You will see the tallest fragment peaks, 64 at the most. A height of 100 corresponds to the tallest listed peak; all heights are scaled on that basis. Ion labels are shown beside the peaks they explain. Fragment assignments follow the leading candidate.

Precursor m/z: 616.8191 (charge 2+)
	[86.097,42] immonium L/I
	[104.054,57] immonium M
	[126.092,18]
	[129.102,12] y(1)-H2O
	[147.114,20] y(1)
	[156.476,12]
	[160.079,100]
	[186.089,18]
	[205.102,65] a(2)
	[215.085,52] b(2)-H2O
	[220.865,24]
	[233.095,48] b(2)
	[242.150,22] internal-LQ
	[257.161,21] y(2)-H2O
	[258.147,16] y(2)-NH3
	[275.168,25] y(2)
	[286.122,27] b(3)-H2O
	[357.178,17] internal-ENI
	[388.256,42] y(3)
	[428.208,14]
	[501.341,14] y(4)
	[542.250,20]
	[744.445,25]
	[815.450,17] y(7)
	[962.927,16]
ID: MTANAENILQK
Confidence: secure
Modified residues: none
Molecular formula: C51H89N15O18S
Monoisotopic mass: 1231.6231 Da
Error: +0.5 ppm
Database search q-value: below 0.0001
Source protein: Serine--tRNA ligase (serS, Q04M63)
Position in protein: 301-311
Taxon: Streptococcus pneumoniae
Precursor neutral mass: 1231.624 Da

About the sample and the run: The study's record names Streptococcus pneumoniae TIGR4 and Streptococcus pneumoniae D39. Experimental condition: strain: D39; genotype: wild type; material: cell lysate; extract: size-exclusion fractions 4-5, >10 kDa, SDS-PAGE band. Peptides were generated by digestion with trypsin. The mass spectrometer used for acquisition was Q Exactive HF.